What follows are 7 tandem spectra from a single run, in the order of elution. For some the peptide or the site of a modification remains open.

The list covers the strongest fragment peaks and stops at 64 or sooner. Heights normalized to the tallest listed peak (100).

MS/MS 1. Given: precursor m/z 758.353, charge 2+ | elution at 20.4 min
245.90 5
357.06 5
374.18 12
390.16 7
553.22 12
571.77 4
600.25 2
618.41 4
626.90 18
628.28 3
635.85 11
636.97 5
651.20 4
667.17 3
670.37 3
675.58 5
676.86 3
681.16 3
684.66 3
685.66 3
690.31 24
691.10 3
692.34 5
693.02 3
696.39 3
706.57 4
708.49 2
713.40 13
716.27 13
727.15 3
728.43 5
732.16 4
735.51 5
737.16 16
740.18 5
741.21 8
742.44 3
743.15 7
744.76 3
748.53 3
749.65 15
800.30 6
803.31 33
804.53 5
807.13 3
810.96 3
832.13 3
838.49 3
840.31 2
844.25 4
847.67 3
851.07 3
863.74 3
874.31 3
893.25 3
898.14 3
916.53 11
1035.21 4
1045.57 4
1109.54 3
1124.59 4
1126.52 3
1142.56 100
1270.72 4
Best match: MNQPELSYYGTGR
P(correct): 0.99
Alternative assignments: none found
Mods: none | Monoisotopic mass: 1514.6824 Da | Measured neutral mass: 1514.691 Da
Peak assignments:
y4	390.16
y5 +Y	553.22
y6 +Y	716.27
y7 +S	803.31
y8 +L	916.53
y9 +E	1045.57
y10 +P	1142.56
y10²⁺	571.77
y11²⁺ +Q	635.85
b3 +MNQ	374.18
b5 +PE	600.25
b6 +L	713.40
b7 +S	800.30
b9 +YY	1126.52
y11-H2O²⁺	626.90
b3-NH3	357.06

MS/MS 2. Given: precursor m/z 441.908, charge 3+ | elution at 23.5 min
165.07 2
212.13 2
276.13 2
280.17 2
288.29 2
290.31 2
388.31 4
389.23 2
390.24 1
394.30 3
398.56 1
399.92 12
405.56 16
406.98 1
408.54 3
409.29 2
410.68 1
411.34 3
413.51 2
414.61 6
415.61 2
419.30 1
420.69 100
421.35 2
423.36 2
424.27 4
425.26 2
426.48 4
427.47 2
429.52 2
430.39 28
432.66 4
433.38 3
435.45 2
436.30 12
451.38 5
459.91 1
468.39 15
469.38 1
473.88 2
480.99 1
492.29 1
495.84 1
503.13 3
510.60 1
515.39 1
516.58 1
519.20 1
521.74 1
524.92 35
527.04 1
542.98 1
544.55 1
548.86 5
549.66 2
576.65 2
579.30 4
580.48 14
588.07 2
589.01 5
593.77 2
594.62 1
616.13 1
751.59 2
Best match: M[Oxidation]QINLEKYIR
P(correct): 0.99
Alternative assignments: none found
Mods: oxidation on M1 | Monoisotopic mass: 1322.7017 Da | Measured neutral mass: 1322.702 Da
Peak assignments:
y3 +YIR	451.38
y4 +K	579.30
y6²⁺ +LE	411.34
y7²⁺ +N	468.39
y8²⁺ +I	524.92
y9²⁺ +Q	589.01
b2 +M[Oxidation]Q	276.13
b4 +IN	503.13
p-H2O³⁺	436.30

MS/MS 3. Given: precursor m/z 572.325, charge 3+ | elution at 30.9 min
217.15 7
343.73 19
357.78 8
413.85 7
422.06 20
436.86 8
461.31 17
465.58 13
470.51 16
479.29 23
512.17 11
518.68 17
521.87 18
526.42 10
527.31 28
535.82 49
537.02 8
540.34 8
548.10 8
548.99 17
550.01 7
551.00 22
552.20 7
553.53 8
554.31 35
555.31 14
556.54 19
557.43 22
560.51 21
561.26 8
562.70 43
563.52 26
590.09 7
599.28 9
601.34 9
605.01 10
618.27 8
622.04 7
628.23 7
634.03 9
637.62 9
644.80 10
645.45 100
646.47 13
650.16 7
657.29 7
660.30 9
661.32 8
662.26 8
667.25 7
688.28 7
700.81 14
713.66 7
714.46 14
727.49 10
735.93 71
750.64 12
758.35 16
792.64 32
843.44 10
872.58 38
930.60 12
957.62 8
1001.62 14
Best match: MLKNNIENLAINSLK
P(correct): 0.99
Alternative assignments: none found
Mods: none | Monoisotopic mass: 1713.9447 Da | Measured neutral mass: 1713.953 Da
Peak assignments:
y4	461.31
y6 +AI	645.45
y8 +NL	872.58
y8²⁺	436.86
y9 +E	1001.62
y13²⁺	735.93
y14²⁺ +L	792.64
b5	601.34
b6 +I	714.46
b6²⁺	357.78
b7 +E	843.44
b8 +N	957.62
b8²⁺	479.29
b9²⁺ +L	535.82
y10-H2O²⁺	548.99
a2	217.15
y6 M+1	646.47

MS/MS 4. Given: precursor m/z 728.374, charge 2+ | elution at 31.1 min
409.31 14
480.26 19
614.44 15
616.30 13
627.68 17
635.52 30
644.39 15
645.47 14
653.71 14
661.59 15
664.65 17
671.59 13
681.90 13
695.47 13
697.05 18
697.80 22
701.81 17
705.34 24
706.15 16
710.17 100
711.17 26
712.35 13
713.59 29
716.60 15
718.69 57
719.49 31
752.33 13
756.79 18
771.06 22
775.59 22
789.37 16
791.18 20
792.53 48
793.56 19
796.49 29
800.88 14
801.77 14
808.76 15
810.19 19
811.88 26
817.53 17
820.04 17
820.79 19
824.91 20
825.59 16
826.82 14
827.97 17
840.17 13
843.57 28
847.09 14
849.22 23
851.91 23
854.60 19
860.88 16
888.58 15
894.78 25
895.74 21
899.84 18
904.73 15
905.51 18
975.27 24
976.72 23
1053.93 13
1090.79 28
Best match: NSYNAIQLAAFDK selected as M+1
P(correct): 0.75
Alternative assignments: NSYDAIQLAAFDK (0.05)
Another sequence also explains some of the peaks.
Measured neutral mass: 1454.733 Da (M+1 peak)
Peak assignments for the first candidate:
y3 +FDK	409.31
y4 +A	480.26
y6 +LA	664.65
y7 +Q	792.53
y8 +I	905.51
y9 +A	976.72
y10 +N	1090.79
p-H2O²⁺	718.69
y7 M+1	793.56

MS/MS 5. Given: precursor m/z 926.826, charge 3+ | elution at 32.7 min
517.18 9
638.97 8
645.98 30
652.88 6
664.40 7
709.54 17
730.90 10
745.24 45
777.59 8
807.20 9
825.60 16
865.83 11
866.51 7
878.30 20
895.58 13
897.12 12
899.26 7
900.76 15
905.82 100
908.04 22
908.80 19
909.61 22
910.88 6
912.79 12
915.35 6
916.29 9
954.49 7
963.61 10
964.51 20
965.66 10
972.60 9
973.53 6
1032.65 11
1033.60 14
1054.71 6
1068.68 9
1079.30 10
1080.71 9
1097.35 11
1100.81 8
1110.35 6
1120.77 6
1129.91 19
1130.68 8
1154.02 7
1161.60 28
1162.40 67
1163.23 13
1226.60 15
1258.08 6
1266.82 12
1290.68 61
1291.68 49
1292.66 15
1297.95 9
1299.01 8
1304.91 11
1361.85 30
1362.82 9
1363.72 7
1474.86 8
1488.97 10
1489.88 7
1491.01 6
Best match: AIGSKPASIFKGFLAPNDGM[Oxidation]AEQAITK
P(correct): 0.90
Alternative assignments: none found
Mods: oxidation on M20 | Monoisotopic mass: 2777.4422 Da | Measured neutral mass: 2777.456 Da
Peak assignments:
y9	964.51
y12 +PND	1290.68
y12²⁺	645.98
y13 +A	1361.85
y14 +L	1474.86
y22²⁺	1161.60
y25²⁺ +GSK	1297.95
y25³⁺	865.83
b9	825.60
b10 +F	972.60
b11 +K	1100.81
b13 +GF	1304.91
b13²⁺	652.88
b14²⁺ +L	709.54
b15 +A	1488.97
b15²⁺	745.24
b18²⁺ +PND	908.04
b22²⁺	1110.35
b26³⁺	878.30
b10-H2O	954.49
b18-H2O²⁺	899.26
y9 M+1	965.66
b10 M+1	973.53
y12 M+1	1291.68
y13 M+1	1362.82
b15 M+1	1489.88

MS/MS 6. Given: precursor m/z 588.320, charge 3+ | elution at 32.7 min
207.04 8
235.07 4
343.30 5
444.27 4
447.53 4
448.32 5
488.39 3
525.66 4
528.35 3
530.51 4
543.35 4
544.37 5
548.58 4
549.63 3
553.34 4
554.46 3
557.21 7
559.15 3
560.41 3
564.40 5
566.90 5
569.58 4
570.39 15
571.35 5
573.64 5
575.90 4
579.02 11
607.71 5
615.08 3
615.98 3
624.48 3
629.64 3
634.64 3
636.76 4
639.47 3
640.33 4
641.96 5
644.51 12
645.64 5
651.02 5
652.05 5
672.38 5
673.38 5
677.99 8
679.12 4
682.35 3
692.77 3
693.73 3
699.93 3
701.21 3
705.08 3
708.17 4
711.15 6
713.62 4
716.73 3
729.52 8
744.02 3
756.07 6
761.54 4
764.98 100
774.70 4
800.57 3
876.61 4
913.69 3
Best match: SFADKPGLADGFITVPK
P(correct): 0.99
Alternative assignments: none found
Mods: none | Monoisotopic mass: 1761.9301 Da | Measured neutral mass: 1761.938 Da
Peak assignments:
y3 +VPK	343.30
y7	761.54
y8 +D	876.61
y15²⁺	764.98
b2 +SF	235.07

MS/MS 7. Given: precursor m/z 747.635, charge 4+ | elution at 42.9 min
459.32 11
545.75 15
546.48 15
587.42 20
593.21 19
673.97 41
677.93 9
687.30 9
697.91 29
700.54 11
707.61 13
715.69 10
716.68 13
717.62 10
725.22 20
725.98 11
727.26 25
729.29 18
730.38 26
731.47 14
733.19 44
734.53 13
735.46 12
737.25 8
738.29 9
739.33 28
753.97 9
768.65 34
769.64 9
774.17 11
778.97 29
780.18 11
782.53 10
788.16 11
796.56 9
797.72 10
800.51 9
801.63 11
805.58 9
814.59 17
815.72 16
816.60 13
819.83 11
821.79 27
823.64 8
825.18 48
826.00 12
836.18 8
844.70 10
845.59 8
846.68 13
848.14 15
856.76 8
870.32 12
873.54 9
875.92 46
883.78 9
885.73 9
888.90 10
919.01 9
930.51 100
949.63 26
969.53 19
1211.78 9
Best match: AQYYKISDIEKLSQDDFENIKNLGR
P(correct): 0.99
Alternative assignments: none found
Mods: none | Monoisotopic mass: 2986.5036 Da | Measured neutral mass: 2986.511 Da
Peak assignments:
y4	459.32
y5 +K	587.42
y6 +I	700.54
y7 +N	814.59
y12²⁺	725.22
y13²⁺ +S	768.65
y14²⁺ +L	825.18
y17³⁺ +IEK	673.97
y22³⁺	875.92
y23³⁺ +Y	930.51
b8	969.53
b10 +IE	1211.78
b12²⁺ +KL	727.26
b16²⁺	949.63
y7-H2O	796.56

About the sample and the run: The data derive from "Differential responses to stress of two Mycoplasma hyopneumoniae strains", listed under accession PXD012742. The study covers Mesomycoplasma hyopneumoniae J and Mesomycoplasma hyopneumoniae 7448. Protein extracts TCA-acetone precipitated, urea solubilised, reduced, alkylated, trypsin digested, HLB desalted; nanoLC on PepMap C18 with Orbitrap Elite data-dependent top-15 MS/MS, two technical replicates per biological replicate. Sample details: strain: 7448; treatment: control (no stress). The enzyme used for digestion was trypsin. Precursors were fragmented using CID; instrument: LTQ Orbitrap Elite. Low-resolution MS/MS; allow 0.5 m/z on fragment masses.